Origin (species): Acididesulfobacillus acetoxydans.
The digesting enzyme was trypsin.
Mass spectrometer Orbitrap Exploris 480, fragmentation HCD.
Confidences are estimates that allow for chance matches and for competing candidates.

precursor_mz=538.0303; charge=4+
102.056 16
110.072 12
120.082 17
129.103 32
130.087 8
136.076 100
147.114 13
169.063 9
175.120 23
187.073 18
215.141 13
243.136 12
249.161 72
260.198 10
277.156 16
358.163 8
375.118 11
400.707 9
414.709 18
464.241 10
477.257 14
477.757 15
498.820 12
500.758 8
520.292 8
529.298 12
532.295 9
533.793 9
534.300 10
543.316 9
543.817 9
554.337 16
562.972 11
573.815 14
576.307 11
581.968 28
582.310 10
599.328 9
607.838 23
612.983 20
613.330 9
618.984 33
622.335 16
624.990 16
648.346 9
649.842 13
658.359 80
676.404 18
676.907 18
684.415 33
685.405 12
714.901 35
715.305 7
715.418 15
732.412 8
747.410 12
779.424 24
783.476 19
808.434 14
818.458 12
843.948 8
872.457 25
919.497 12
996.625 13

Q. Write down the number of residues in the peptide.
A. 18 residues.

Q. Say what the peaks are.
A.
102.056  imm. E
136.076  imm. Y
169.063  internal-EG-18
175.120  y1
187.073  internal-EG
215.141  internal-LT
243.136  internal-LE
249.161  a2
277.156  b2
543.316  y9(2+)
543.817  y9(2+) M+1
562.972  y14(3+)
581.968  y15(3+)
599.328  y10-17(2+)
607.838  y10(2+)
624.990  y16(3+)
649.842  y11-17(2+)
658.359  y11(2+)
714.901  y12(2+)
779.424  y13(2+)
843.948  y14(2+)
872.457  y15(2+)

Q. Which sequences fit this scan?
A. YLEGEELTEEEIRGGIRR [0.99]

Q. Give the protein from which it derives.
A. Elongation factor G (fusA, A0A8S0W1Y7), residues 229 to 246.

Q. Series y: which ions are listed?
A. y1, y9, y10, y11, y12, y13, y14, y15 and y16.

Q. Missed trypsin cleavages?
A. Missed cleavages: 2; C-terminal to R13 and R17.